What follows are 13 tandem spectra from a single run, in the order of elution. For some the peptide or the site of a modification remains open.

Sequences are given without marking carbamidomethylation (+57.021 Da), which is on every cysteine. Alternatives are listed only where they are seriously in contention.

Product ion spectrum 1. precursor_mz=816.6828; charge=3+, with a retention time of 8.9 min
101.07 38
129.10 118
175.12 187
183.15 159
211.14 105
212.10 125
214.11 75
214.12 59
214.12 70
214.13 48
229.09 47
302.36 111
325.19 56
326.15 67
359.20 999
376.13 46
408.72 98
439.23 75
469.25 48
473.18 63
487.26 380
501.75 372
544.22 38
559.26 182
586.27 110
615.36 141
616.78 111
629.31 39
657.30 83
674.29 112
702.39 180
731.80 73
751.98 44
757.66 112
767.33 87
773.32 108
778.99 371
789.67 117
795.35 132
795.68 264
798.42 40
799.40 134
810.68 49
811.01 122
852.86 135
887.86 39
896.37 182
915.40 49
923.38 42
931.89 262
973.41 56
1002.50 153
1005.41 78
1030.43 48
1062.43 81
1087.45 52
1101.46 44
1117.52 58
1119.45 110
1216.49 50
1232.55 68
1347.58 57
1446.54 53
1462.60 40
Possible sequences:
1) LPNNM[+15.9949]ASGNADDDDGENSKQPSR [near certain, 99%]
Ions assigned:
101.07 38 imm(Q)
129.10 118 unknown
175.12 187 y1
183.15 159 a2
211.14 105 b2
212.10 125 int PN
214.11 75 unknown
214.12 59 unknown
214.12 70 unknown
214.13 48 unknown
229.09 47 int NN
302.36 111 unknown
325.19 56 b3
326.15 67 int PNN
359.20 999 y3
376.13 46 int NNM[+15.9949]
408.72 98 y7++
439.23 75 b4
469.25 48 y4-H2O
473.18 63 int PNNM[+15.9949]
487.26 380 y4
501.75 372 y9++
544.22 38 int PNNM[+15.9949]A
559.26 182 y10++
586.27 110 b5
615.36 141 y5
616.78 111 y11++
629.31 39 a6
657.30 83 b6
674.29 112 y12++
702.39 180 y6
731.80 73 y13++
751.98 44 unknown
757.66 112 unknown
767.33 87 y14++
773.32 108 unknown
778.99 371 y22+++
789.67 117 unknown
795.35 132 p-CH4SO+++
795.68 264 p-CH4SO+++ M+1
798.42 40 y7-H2O
799.40 134 y7-NH3
810.68 49 p-H2O+++
811.01 122 p-NH3+++
852.86 135 y16++
887.86 39 y17-NH3++
896.37 182 y17++
915.40 49 b9
923.38 42 y18-NH3++
931.89 262 y18++
973.41 56 y19-CH4SO++
1002.50 153 y9
1005.41 78 y19++
1030.43 48 y20-CH4SO++
1062.43 81 y20++
1087.45 52 y21-CH4SO++
1101.46 44 b11
1117.52 58 y10
1119.45 110 y21++
1216.49 50 b12
1232.55 68 y11
1347.58 57 y12
1446.54 53 b14
1462.60 40 y13

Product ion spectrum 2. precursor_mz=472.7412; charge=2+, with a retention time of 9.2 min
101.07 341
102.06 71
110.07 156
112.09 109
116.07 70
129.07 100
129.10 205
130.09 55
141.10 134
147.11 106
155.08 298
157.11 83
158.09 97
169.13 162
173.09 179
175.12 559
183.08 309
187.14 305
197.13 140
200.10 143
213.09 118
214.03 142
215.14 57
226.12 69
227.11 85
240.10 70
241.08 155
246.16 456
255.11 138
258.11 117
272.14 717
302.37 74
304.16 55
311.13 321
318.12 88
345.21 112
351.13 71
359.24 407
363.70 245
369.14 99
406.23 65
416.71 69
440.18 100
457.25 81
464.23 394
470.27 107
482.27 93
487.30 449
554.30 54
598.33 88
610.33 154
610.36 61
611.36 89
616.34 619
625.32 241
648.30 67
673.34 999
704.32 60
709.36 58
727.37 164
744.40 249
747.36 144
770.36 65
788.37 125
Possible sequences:
1) RDPLQCR [near certain, 98%]
Ions assigned:
101.07 341 imm(Q)
102.06 71 unknown
110.07 156 unknown
112.09 109 imm(R-NH3)
116.07 70 unknown
129.07 100 unknown
129.10 205 unknown
130.09 55 unknown
141.10 134 unknown
147.11 106 unknown
155.08 298 unknown
157.11 83 y1-H2O
158.09 97 y1-NH3
169.13 162 unknown
173.09 179 unknown
175.12 559 y1
183.08 309 unknown
187.14 305 unknown
197.13 140 unknown
200.10 143 unknown
213.09 118 unknown
214.03 142 unknown
215.14 57 unknown
226.12 69 unknown
227.11 85 unknown
240.10 70 unknown
241.08 155 unknown
246.16 456 unknown
255.11 138 b2-NH3
258.11 117 unknown
272.14 717 b2
302.37 74 unknown
304.16 55 unknown
311.13 321 unknown
318.12 88 y2-NH3
345.21 112 unknown
351.13 71 unknown
359.24 407 unknown
363.70 245 unknown
369.14 99 unknown
406.23 65 unknown
416.71 69 unknown
440.18 100 unknown
457.25 81 unknown
464.23 394 p-NH3++
470.27 107 unknown
482.27 93 b4
487.30 449 unknown
554.30 54 unknown
598.33 88 unknown
610.33 154 b5
610.36 61 unknown
611.36 89 unknown
616.34 619 unknown
625.32 241 unknown
648.30 67 unknown
673.34 999 y5
704.32 60 unknown
709.36 58 unknown
727.37 164 unknown
744.40 249 unknown
747.36 144 unknown
770.36 65 b6
788.37 125 y6

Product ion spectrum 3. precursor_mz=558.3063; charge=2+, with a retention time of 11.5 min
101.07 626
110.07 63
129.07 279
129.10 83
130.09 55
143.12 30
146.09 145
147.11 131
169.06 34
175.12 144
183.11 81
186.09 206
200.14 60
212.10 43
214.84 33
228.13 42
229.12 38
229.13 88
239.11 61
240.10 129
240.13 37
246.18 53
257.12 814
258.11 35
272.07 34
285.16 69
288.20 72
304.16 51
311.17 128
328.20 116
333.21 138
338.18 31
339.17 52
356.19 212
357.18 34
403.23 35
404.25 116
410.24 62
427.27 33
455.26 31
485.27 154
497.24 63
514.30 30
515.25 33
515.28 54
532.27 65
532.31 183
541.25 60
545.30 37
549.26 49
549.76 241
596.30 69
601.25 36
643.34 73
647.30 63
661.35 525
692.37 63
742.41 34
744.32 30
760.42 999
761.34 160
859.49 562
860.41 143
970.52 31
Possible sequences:
1) AGQVVEQASVK [near certain, 99%]
Ions assigned:
101.07 626 a2
110.07 63 unknown
129.07 279 b2
129.10 83 y1-H2O
130.09 55 y1-NH3
143.12 30 unknown
146.09 145 unknown
147.11 131 y1
169.06 34 unknown
175.12 144 unknown
183.11 81 unknown
186.09 206 int GQ
200.14 60 int QV-CO
212.10 43 unknown
214.84 33 unknown
228.13 42 int QV
229.12 38 int VE
229.13 88 a3
239.11 61 b3-H2O
240.10 129 b3-NH3
240.13 37 unknown
246.18 53 y2
257.12 814 b3
258.11 35 int EQ
272.07 34 unknown
285.16 69 int GQV
288.20 72 unknown
304.16 51 unknown
311.17 128 unknown
328.20 116 a4
333.21 138 y3
338.18 31 b4-H2O
339.17 52 b4-NH3
356.19 212 b4
357.18 34 int VEQ
403.23 35 unknown
404.25 116 y4
410.24 62 unknown
427.27 33 a5
455.26 31 b5
485.27 154 y9-H2O++
497.24 63 unknown
514.30 30 y5-H2O
515.25 33 unknown
515.28 54 y5-NH3
532.27 65 unknown
532.31 183 y5
541.25 60 unknown
545.30 37 unknown
549.26 49 unknown
549.76 241 unknown
596.30 69 unknown
601.25 36 unknown
643.34 73 y6-H2O
647.30 63 unknown
661.35 525 y6
692.37 63 unknown
742.41 34 y7-H2O
744.32 30 unknown
760.42 999 y7
761.34 160 unknown
859.49 562 y8
860.41 143 unknown
970.52 31 y9-NH3

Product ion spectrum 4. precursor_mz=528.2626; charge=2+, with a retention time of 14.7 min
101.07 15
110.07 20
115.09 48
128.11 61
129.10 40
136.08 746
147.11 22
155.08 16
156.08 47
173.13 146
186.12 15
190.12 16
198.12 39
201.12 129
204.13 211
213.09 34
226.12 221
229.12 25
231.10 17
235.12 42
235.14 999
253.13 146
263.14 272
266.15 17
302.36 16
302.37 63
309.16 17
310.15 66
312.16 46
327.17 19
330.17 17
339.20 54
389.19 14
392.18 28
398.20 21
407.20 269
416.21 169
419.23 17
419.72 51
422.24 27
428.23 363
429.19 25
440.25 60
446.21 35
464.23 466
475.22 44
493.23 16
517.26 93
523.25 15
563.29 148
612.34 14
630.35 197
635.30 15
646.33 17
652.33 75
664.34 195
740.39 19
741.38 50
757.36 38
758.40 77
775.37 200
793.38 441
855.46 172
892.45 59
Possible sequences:
1) YVETVGPGPH [near certain, 99%]
Ions assigned:
101.07 15 unknown
110.07 20 imm(H)
115.09 48 unknown
128.11 61 unknown
129.10 40 unknown
136.08 746 imm(Y)
147.11 22 unknown
155.08 16 int GP
156.08 47 y1
173.13 146 int TV-CO
186.12 15 unknown
190.12 16 unknown
198.12 39 unknown
201.12 129 int TV
204.13 211 unknown
213.09 34 int ET-H2O
226.12 221 unknown
229.12 25 int VE
231.10 17 int ET
235.12 42 y2-H2O
235.14 999 a2
253.13 146 y2
263.14 272 b2
266.15 17 unknown
302.36 16 unknown
302.37 63 unknown
309.16 17 int GPGP
310.15 66 y3
312.16 46 int VET-H2O
327.17 19 unknown
330.17 17 int VET
339.20 54 unknown
389.19 14 y4-H2O
392.18 28 b3
398.20 21 unknown
407.20 269 y4
416.21 169 unknown
419.23 17 unknown
419.72 51 unknown
422.24 27 unknown
428.23 363 unknown
429.19 25 unknown
440.25 60 unknown
446.21 35 unknown
464.23 466 y5
475.22 44 b4-H2O
493.23 16 b4
517.26 93 unknown
523.25 15 unknown
563.29 148 y6
612.34 14 unknown
630.35 197 unknown
635.30 15 unknown
646.33 17 y7-H2O
652.33 75 unknown
664.34 195 y7
740.39 19 unknown
741.38 50 unknown
757.36 38 unknown
758.40 77 unknown
775.37 200 y8-H2O
793.38 441 y8
855.46 172 unknown
892.45 59 y9

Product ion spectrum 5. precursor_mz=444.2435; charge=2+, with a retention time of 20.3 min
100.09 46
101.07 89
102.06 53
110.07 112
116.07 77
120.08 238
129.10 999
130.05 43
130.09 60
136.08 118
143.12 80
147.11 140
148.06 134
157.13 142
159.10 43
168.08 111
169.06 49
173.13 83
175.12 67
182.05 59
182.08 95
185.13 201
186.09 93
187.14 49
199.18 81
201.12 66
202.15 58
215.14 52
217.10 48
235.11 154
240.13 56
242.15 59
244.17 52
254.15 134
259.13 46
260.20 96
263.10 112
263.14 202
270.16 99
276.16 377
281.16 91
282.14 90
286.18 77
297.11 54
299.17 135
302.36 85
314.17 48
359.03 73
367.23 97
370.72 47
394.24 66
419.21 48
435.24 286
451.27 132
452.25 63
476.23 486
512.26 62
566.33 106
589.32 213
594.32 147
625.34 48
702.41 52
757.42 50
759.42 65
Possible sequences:
1) QGLLGE[+14.0157]KE [very likely, 90%]
Ions assigned:
100.09 46 unknown
101.07 89 a1
102.06 53 imm(E)
110.07 112 unknown
116.07 77 unknown
120.08 238 unknown
129.10 999 unknown
130.05 43 y1-H2O
130.09 60 unknown
136.08 118 unknown
143.12 80 unknown
147.11 140 unknown
148.06 134 y1
157.13 142 unknown
159.10 43 unknown
168.08 111 b2-H2O
169.06 49 b2-NH3
173.13 83 unknown
175.12 67 unknown
182.05 59 unknown
182.08 95 unknown
185.13 201 unknown
186.09 93 b2
187.14 49 unknown
199.18 81 unknown
201.12 66 unknown
202.15 58 unknown
215.14 52 unknown
217.10 48 unknown
235.11 154 unknown
240.13 56 unknown
242.15 59 unknown
244.17 52 unknown
254.15 134 unknown
259.13 46 y2-NH3
260.20 96 unknown
263.10 112 unknown
263.14 202 unknown
270.16 99 unknown
276.16 377 y2
281.16 91 b3-H2O
282.14 90 b3-NH3
286.18 77 unknown
297.11 54 unknown
299.17 135 b3
302.36 85 unknown
314.17 48 int LGE[+14.0157]
359.03 73 unknown
367.23 97 unknown
370.72 47 b7++
394.24 66 b4-H2O
419.21 48 y3
435.24 286 p-H2O++
451.27 132 b5-H2O
452.25 63 b5-NH3
476.23 486 y4
512.26 62 unknown
566.33 106 unknown
589.32 213 y5
594.32 147 b6-H2O
625.34 48 unknown
702.41 52 y6
757.42 50 unknown
759.42 65 y7

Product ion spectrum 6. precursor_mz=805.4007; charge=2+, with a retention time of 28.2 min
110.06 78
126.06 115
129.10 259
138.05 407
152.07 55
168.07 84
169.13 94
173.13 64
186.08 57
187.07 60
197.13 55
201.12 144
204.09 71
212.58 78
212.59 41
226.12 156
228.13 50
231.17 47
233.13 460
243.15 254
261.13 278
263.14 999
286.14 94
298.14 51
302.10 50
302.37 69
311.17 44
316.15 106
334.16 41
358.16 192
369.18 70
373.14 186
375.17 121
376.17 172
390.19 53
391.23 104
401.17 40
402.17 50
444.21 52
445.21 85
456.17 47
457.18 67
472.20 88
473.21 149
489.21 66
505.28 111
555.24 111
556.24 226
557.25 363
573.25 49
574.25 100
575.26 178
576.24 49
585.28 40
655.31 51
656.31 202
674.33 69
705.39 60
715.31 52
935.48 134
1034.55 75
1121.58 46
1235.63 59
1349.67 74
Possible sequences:
1) M[+15.9949]LNNSVETSINKPF [near certain, 99%]
Ions assigned:
110.06 78 unknown
126.06 115 unknown
129.10 259 unknown
138.05 407 unknown
152.07 55 unknown
168.07 84 unknown
169.13 94 unknown
173.13 64 unknown
186.08 57 unknown
187.07 60 unknown
197.13 55 b2-CH4SO
201.12 144 unknown
204.09 71 unknown
212.58 78 unknown
212.59 41 unknown
226.12 156 unknown
228.13 50 unknown
231.17 47 unknown
233.13 460 a2
243.15 254 unknown
261.13 278 b2
263.14 999 y2
286.14 94 unknown
298.14 51 int SVE-H2O
302.10 50 unknown
302.37 69 unknown
311.17 44 b3-CH4SO
316.15 106 int SVE
334.16 41 unknown
358.16 192 unknown
369.18 70 unknown
373.14 186 unknown
375.17 121 b3
376.17 172 unknown
390.19 53 unknown
391.23 104 y3
401.17 40 unknown
402.17 50 unknown
444.21 52 unknown
445.21 85 unknown
456.17 47 unknown
457.18 67 unknown
472.20 88 unknown
473.21 149 unknown
489.21 66 b4
505.28 111 y4
555.24 111 unknown
556.24 226 unknown
557.25 363 unknown
573.25 49 unknown
574.25 100 unknown
575.26 178 unknown
576.24 49 b5
585.28 40 unknown
655.31 51 unknown
656.31 202 unknown
674.33 69 b12++
705.39 60 y6
715.31 52 unknown
935.48 134 y8
1034.55 75 y9
1121.58 46 y10
1235.63 59 y11
1349.67 74 y12

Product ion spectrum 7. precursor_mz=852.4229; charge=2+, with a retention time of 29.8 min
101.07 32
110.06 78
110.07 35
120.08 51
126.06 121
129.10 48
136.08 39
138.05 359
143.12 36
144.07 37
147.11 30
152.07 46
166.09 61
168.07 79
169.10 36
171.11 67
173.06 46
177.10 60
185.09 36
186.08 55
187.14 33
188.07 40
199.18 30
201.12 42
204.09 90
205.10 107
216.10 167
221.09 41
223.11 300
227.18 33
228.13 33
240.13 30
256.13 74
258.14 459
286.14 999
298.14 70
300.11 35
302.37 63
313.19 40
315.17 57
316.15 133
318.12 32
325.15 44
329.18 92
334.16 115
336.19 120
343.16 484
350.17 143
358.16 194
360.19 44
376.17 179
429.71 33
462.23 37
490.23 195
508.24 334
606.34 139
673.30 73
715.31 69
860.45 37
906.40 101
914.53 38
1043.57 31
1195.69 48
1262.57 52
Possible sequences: none found

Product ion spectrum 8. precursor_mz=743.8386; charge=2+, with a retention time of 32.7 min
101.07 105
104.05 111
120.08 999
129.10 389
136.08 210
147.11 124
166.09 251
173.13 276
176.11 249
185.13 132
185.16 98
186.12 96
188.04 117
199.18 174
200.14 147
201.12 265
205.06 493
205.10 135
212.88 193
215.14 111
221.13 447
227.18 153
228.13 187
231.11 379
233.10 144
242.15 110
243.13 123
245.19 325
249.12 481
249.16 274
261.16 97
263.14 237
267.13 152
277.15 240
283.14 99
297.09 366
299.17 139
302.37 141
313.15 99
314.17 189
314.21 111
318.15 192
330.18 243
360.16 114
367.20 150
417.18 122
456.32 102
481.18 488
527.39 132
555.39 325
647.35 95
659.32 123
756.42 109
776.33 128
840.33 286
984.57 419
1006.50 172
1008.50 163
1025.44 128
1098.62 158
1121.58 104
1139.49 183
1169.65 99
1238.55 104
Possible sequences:
1) FTVNGKPFDPSM[+15.9949]M [likely, 75%]
2) FTVNGKPFDPSMM[+15.9949] [long shot, 20%]
The peaks do not settle the modification site.
Ions assigned under the best match:
101.07 105 unknown
104.05 111 imm(M)
120.08 999 imm(F)
129.10 389 unknown
136.08 210 unknown
147.11 124 unknown
166.09 251 unknown
173.13 276 unknown
176.11 249 unknown
185.13 132 unknown
185.16 98 unknown
186.12 96 unknown
188.04 117 unknown
199.18 174 unknown
200.14 147 unknown
201.12 265 unknown
205.06 493 unknown
205.10 135 unknown
212.88 193 unknown
215.14 111 unknown
221.13 447 a2
227.18 153 unknown
228.13 187 unknown
231.11 379 b2-H2O
233.10 144 y2-CH4SO
242.15 110 unknown
243.13 123 unknown
245.19 325 unknown
249.12 481 b2
249.16 274 unknown
261.16 97 unknown
263.14 237 unknown
267.13 152 unknown
277.15 240 unknown
283.14 99 unknown
297.09 366 y2
299.17 139 unknown
302.37 141 unknown
313.15 99 unknown
314.17 189 unknown
314.21 111 unknown
318.15 192 unknown
330.18 243 b3-H2O
360.16 114 int PFD
367.20 150 unknown
417.18 122 y4-CH4SO
456.32 102 unknown
481.18 488 y4
527.39 132 unknown
555.39 325 unknown
647.35 95 b6
659.32 123 unknown
756.42 109 unknown
776.33 128 y7-CH4SO
840.33 286 y7
984.57 419 unknown
1006.50 172 b9
1008.50 163 unknown
1025.44 128 y9
1098.62 158 unknown
1121.58 104 unknown
1139.49 183 y10
1169.65 99 unknown
1238.55 104 y11

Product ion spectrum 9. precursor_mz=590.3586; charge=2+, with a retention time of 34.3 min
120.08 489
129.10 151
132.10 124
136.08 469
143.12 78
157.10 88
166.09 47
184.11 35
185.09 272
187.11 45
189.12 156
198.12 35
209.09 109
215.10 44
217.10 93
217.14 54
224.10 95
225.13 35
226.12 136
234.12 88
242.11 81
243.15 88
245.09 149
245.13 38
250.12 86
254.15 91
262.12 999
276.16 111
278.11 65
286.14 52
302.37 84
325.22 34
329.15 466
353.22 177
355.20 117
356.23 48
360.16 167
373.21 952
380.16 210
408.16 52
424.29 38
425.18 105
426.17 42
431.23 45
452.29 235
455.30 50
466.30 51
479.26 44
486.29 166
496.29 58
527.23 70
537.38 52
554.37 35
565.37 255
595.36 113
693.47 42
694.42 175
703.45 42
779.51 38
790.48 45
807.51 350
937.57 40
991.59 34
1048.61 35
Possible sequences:
1) NKPGVVVLPSGL [near certain, 99%]
Ions assigned:
120.08 489 unknown
129.10 151 unknown
132.10 124 y1
136.08 469 unknown
143.12 78 unknown
157.10 88 unknown
166.09 47 unknown
184.11 35 unknown
185.09 272 unknown
187.11 45 unknown
189.12 156 y2
198.12 35 unknown
209.09 109 unknown
215.10 44 unknown
217.10 93 unknown
217.14 54 unknown
224.10 95 int PSG-H2O
225.13 35 b2-H2O
226.12 136 b2-NH3
234.12 88 unknown
242.11 81 int PSG
243.15 88 b2
245.09 149 unknown
245.13 38 unknown
250.12 86 unknown
254.15 91 int PGV
262.12 999 unknown
276.16 111 y3
278.11 65 unknown
286.14 52 unknown
302.37 84 unknown
325.22 34 unknown
329.15 466 unknown
353.22 177 int PGVV
355.20 117 y4-H2O
356.23 48 unknown
360.16 167 unknown
373.21 952 y4
380.16 210 unknown
408.16 52 unknown
424.29 38 unknown
425.18 105 unknown
426.17 42 unknown
431.23 45 unknown
452.29 235 int PGVVV
455.30 50 unknown
466.30 51 unknown
479.26 44 b5-NH3
486.29 166 y5
496.29 58 b5
527.23 70 unknown
537.38 52 unknown
554.37 35 unknown
565.37 255 int PGVVVL
595.36 113 b6
693.47 42 unknown
694.42 175 b7
703.45 42 unknown
779.51 38 a8
790.48 45 b8-NH3
807.51 350 b8
937.57 40 y10
991.59 34 b10
1048.61 35 b11

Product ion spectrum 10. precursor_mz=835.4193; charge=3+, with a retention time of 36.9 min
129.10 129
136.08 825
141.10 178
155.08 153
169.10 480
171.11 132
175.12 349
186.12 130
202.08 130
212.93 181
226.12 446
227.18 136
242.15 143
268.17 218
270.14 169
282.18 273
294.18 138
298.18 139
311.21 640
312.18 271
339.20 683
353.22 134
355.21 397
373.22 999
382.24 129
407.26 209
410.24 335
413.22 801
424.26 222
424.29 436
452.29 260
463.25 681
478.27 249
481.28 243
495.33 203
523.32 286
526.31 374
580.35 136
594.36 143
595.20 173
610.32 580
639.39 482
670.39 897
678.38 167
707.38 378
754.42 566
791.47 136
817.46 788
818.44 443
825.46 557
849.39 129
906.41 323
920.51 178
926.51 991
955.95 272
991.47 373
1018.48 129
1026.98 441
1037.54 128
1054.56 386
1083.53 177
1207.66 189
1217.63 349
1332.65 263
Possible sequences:
1) IGPALAAVNSDYDYQTADLITHR [near certain, 99%]
Ions assigned:
129.10 129 unknown
136.08 825 imm(Y)
141.10 178 int PA-CO
155.08 153 int GP
169.10 480 int PA
171.11 132 b2
175.12 349 y1
186.12 130 unknown
202.08 130 int NS
212.93 181 unknown
226.12 446 int GPA
227.18 136 int LI
242.15 143 int AAV
268.17 218 b3
270.14 169 unknown
282.18 273 int PAL
294.18 138 unknown
298.18 139 unknown
311.21 640 a4
312.18 271 y2
339.20 683 b4
353.22 134 int PALA
355.21 397 unknown
373.22 999 unknown
382.24 129 unknown
407.26 209 unknown
410.24 335 unknown
413.22 801 y3
424.26 222 int PALAA
424.29 436 a5
452.29 260 b5
463.25 681 unknown
478.27 249 unknown
481.28 243 unknown
495.33 203 a6
523.32 286 b6
526.31 374 y4
580.35 136 unknown
594.36 143 b7
595.20 173 unknown
610.32 580 unknown
639.39 482 y5
670.39 897 unknown
678.38 167 unknown
707.38 378 unknown
754.42 566 y6
791.47 136 unknown
817.46 788 unknown
818.44 443 unknown
825.46 557 y7
849.39 129 y14++
906.41 323 y15++
920.51 178 unknown
926.51 991 y8
955.95 272 y16++
991.47 373 y17++
1018.48 129 y18-NH3++
1026.98 441 y18++
1037.54 128 y9-NH3
1054.56 386 y9
1083.53 177 y19++
1207.66 189 unknown
1217.63 349 y10
1332.65 263 y11

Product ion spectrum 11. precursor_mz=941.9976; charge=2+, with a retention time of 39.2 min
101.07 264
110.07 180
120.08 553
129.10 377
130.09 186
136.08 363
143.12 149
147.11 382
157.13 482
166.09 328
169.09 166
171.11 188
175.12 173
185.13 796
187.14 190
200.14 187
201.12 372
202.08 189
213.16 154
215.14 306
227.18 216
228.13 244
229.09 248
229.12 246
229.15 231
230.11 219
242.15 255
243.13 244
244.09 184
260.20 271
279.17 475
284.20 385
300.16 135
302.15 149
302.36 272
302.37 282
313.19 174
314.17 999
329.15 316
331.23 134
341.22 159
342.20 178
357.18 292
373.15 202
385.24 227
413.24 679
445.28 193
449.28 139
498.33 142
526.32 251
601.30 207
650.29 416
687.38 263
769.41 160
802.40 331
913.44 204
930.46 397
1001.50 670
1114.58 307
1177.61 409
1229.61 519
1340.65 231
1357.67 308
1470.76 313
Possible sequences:
1) ALQ[+0.9840]VLQDLAQDNQNAIK [near certain, 99%]
Ions assigned:
101.07 264 imm(Q)
110.07 180 unknown
120.08 553 unknown
129.10 377 y1-H2O
130.09 186 y1-NH3
136.08 363 unknown
143.12 149 unknown
147.11 382 y1
157.13 482 a2
166.09 328 unknown
169.09 166 unknown
171.11 188 unknown
175.12 173 unknown
185.13 796 b2
187.14 190 unknown
200.14 187 unknown
201.12 372 int Q[+0.9840]V-CO
202.08 189 unknown
213.16 154 int VL
215.14 306 int LQ[+0.9840]-CO
227.18 216 unknown
228.13 244 unknown
229.09 248 unknown
229.12 246 int Q[+0.9840]V
229.15 231 unknown
230.11 219 unknown
242.15 255 int LQ
243.13 244 int LQ[+0.9840]
244.09 184 int QD
260.20 271 y2
279.17 475 unknown
284.20 385 unknown
300.16 135 int DLA
302.15 149 unknown
302.36 272 unknown
302.37 282 unknown
313.19 174 int LAQ
314.17 999 b3
329.15 316 unknown
331.23 134 y3
341.22 159 int VLQ
342.20 178 int LQ[+0.9840]V
357.18 292 int LQD
373.15 202 unknown
385.24 227 a4
413.24 679 b4
445.28 193 y4
449.28 139 unknown
498.33 142 a5
526.32 251 b5
601.30 207 unknown
650.29 416 unknown
687.38 263 y6
769.41 160 b7
802.40 331 y7
913.44 204 y8-NH3
930.46 397 y8
1001.50 670 y9
1114.58 307 y10
1177.61 409 unknown
1229.61 519 y11
1340.65 231 y12-NH3
1357.67 308 y12
1470.76 313 y13

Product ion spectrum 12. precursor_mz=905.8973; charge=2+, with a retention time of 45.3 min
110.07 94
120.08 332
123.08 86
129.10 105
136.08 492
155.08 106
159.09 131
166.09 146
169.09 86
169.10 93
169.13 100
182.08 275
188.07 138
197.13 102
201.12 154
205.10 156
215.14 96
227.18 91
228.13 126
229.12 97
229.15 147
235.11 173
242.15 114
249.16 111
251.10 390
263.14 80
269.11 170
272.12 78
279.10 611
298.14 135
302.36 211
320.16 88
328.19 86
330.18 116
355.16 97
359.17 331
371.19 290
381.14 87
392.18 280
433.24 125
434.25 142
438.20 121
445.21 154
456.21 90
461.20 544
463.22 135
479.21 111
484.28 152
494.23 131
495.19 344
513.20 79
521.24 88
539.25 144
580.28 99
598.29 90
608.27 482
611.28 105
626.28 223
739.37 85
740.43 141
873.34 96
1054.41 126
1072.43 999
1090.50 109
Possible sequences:
1) DYISFIPAEGTTCSSY [very likely, 90%]
Ions assigned:
110.07 94 unknown
120.08 332 imm(F)
123.08 86 unknown
129.10 105 unknown
136.08 492 imm(Y)
155.08 106 unknown
159.09 131 unknown
166.09 146 unknown
169.09 86 unknown
169.10 93 int PA
169.13 100 unknown
182.08 275 y1
188.07 138 unknown
197.13 102 unknown
201.12 154 int IS
205.10 156 unknown
215.14 96 unknown
227.18 91 unknown
228.13 126 unknown
229.12 97 unknown
229.15 147 unknown
235.11 173 int SF
242.15 114 unknown
249.16 111 unknown
251.10 390 a2
263.14 80 unknown
269.11 170 y2
272.12 78 unknown
279.10 611 b2
298.14 135 int PAE
302.36 211 unknown
320.16 88 unknown
328.19 86 unknown
330.18 116 unknown
355.16 97 int PAEG
359.17 331 unknown
371.19 290 unknown
381.14 87 unknown
392.18 280 b3
433.24 125 unknown
434.25 142 unknown
438.20 121 unknown
445.21 154 unknown
456.21 90 int PAEGT
461.20 544 b4-H2O
463.22 135 unknown
479.21 111 b4
484.28 152 unknown
494.23 131 unknown
495.19 344 unknown
513.20 79 unknown
521.24 88 unknown
539.25 144 unknown
580.28 99 unknown
598.29 90 a5
608.27 482 b5-H2O
611.28 105 unknown
626.28 223 b5
739.37 85 b6
740.43 141 unknown
873.34 96 unknown
1054.41 126 y10-H2O
1072.43 999 y10
1090.50 109 unknown

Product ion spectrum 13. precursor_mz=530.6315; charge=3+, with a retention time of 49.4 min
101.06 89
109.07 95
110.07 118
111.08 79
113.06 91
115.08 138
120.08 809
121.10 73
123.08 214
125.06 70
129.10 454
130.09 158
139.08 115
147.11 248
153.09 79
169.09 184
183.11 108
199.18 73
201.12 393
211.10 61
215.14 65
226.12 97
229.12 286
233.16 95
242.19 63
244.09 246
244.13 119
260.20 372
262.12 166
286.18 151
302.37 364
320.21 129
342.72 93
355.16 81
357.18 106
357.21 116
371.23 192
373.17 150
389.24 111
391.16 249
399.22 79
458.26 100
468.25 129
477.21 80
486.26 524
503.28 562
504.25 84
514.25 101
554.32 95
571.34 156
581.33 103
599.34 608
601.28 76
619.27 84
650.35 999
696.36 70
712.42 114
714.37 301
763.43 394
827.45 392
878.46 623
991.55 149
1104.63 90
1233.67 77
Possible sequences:
1) IDKEILDLFNELK [near certain, 99%]
Ions assigned:
101.06 89 unknown
109.07 95 unknown
110.07 118 unknown
111.08 79 unknown
113.06 91 unknown
115.08 138 unknown
120.08 809 imm(F)
121.10 73 unknown
123.08 214 unknown
125.06 70 unknown
129.10 454 y1-H2O
130.09 158 y1-NH3
139.08 115 unknown
147.11 248 y1
153.09 79 unknown
169.09 184 unknown
183.11 108 unknown
199.18 73 unknown
201.12 393 a2
211.10 61 unknown
215.14 65 unknown
226.12 97 unknown
229.12 286 b2
233.16 95 unknown
242.19 63 y2-H2O
244.09 246 int NE
244.13 119 int DK
260.20 372 y2
262.12 166 int FN
286.18 151 unknown
302.37 364 unknown
320.21 129 unknown
342.72 93 unknown
355.16 81 int DKE-H2O
357.18 106 int NEL
357.21 116 b3
371.23 192 y3-H2O
373.17 150 int DKE
389.24 111 y3
391.16 249 int FNE
399.22 79 unknown
458.26 100 a4
468.25 129 b4-H2O
477.21 80 unknown
486.26 524 b4
503.28 562 y4
504.25 84 int LFNE
514.25 101 unknown
554.32 95 unknown
571.34 156 a5
581.33 103 b5-H2O
599.34 608 b5
601.28 76 unknown
619.27 84 unknown
650.35 999 y5
696.36 70 unknown
712.42 114 b6
714.37 301 unknown
763.43 394 y6
827.45 392 b7
878.46 623 y7
991.55 149 y8
1104.63 90 y9
1233.67 77 y10

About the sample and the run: Material from Legionella pneumophila was analysed. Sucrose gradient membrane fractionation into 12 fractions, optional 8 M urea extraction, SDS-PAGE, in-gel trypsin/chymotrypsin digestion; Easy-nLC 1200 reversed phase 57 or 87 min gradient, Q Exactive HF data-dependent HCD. Proteolytic enzyme: trypsin. Ion dissociation was performed by HCD.